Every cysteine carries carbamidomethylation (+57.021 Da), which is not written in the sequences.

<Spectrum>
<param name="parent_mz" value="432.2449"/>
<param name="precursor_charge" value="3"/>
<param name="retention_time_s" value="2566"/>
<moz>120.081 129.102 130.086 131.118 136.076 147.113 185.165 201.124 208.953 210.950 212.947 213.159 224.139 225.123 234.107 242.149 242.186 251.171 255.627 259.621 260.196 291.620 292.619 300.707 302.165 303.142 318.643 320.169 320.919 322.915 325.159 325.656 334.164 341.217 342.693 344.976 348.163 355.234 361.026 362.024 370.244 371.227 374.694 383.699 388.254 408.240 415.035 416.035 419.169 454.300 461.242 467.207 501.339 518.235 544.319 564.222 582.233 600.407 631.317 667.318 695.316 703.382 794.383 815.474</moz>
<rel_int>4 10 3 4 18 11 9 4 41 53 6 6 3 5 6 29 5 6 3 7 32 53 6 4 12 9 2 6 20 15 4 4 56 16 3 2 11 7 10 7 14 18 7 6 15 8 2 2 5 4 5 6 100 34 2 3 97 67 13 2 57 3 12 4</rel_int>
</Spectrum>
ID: YRM(ox)DLVLQLK (almost certain)
Mods: oxidation on M3
Chemical formula: C58H99N15O16S
Theoretical neutral mass: 1293.7115 Da
Error: +1.1 ppm
Bonds covered: 8 of 9
Measured neutral mass: 1293.713 Da
Fragment ions:
- 501.339: y4
- 582.233: b4
- 600.407: y5
- 695.316: b5
- 291.620: b4^2+
- 518.235: b4-CH4SO
- 260.196: y2
- 242.149: internal LQ
- 371.227: y3-NH3
- 136.076: immonium Y
- 341.217: internal VLQ
- 388.254: y3
- 370.244: y3-H2O
- 631.317: b5-CH4SO
- 794.383: b6
- 348.163: b5^2+
- 147.113: y1
- 129.102: y1-H2O
- 303.142: b2-NH3
- 185.165: internal LV-CO
- 355.234: internal LQL
- 320.169: b2
- 467.207: b3
- 234.107: b3^2+
- 251.171: y4^2+
- 213.159: internal LV
- 419.169: internal RM(ox)D
- 242.186: y2-H2O
- 300.707: y5^2+
- 454.300: internal LVLQ
- 564.222: b4-H2O
- 130.086: y1-NH3
- 667.318: a5

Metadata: Species: Homo sapiens. Proteolytic enzyme: trypsin. Fragment ions were generated by HCD.